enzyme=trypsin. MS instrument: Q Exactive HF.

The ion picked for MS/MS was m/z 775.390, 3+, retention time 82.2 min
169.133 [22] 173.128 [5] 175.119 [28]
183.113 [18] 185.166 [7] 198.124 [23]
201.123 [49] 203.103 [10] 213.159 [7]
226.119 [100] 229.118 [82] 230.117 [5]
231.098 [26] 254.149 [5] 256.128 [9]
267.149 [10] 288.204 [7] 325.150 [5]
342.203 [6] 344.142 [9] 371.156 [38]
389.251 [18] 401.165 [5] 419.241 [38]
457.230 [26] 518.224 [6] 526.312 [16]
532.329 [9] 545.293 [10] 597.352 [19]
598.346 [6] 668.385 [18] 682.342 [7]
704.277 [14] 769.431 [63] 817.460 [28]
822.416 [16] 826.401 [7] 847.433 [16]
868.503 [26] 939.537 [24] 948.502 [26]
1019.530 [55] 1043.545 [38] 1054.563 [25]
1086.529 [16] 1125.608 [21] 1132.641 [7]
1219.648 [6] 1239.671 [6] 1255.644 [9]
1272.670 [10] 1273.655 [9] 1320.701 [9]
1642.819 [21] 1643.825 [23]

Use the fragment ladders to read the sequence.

At charge 3+, a precursor m/z of 775.390 gives a neutral mass of 2323.148 Da.

y-ion ladder, read starting at the C-terminus, from H2O plus a proton (19.018):
y1 175.119: +156.101 = R
y2 288.204: +113.085 = L/I
y3 389.251: +101.047 = T
y4 526.312: +137.061 = H
y5 597.352: +71.040 = A
y6 668.385: +71.033 = A
y7 769.431: +101.046 = T
y8 868.503: +99.072 = V
y9 939.537: +71.034 = A
y10 1054.563: +115.026 = D
y11 1125.608: +71.045 = A
y12 1272.670: +147.062 = F
y? 1642.819: +370.149 = a stretch of undetermined residues
Remaining mass between the last y ion and MH+: 681.34 = a stretch of undetermined residues

b ions: N-terminus first, starting mass one proton (1.007):
b2 229.118: +228.111 = a gap, perhaps D + L/I, or E + V, or M + P
b3 342.203: +113.085 = L/I
b4 457.230: +115.027 = D
b6 682.342: +225.112 = a gap, perhaps P + Q

What the steps support is <228.111>LD<225.112><370.149>FADAVTAAHTLR; they leave the rest open. I and L are not distinguished.

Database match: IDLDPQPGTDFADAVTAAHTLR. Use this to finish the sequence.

228.111 = ID (calculated 228.111)
225.112 = PQ (calculated 225.111)
370.149 = PGTD (calculated 370.149)
Its calculated mass is 2323.144 Da, and the precursor gives 2323.148.

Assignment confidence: 99%
Explained peaks: {"175.119": "y1", "198.124": "internal PQ-28", "201.123": "a2", "226.119": "internal PQ", "229.118": "b2", "256.128": "internal PGT", "288.204": "y2", "342.203": "b3", "371.156": "internal PGTD", "389.251": "y3", "457.230": "b4", "518.224": "internal PGTDF", "526.312": "y4", "597.352": "y5", "668.385": "y6", "682.342": "b6", "769.431": "y7", "868.503": "y8", "939.537": "y9", "1054.563": "y10", "1125.608": "y11", "1255.644": "y12-17", "1272.670": "y12", "1642.819": "y16", "1643.825": "y16 M+1"}
Likely co-fragmented peptide: ARDEGPVTPYPVPVPDFALER (3+, m/z 775.73): b8 826.401, y7 847.433, b10 1086.529, y11 1239.671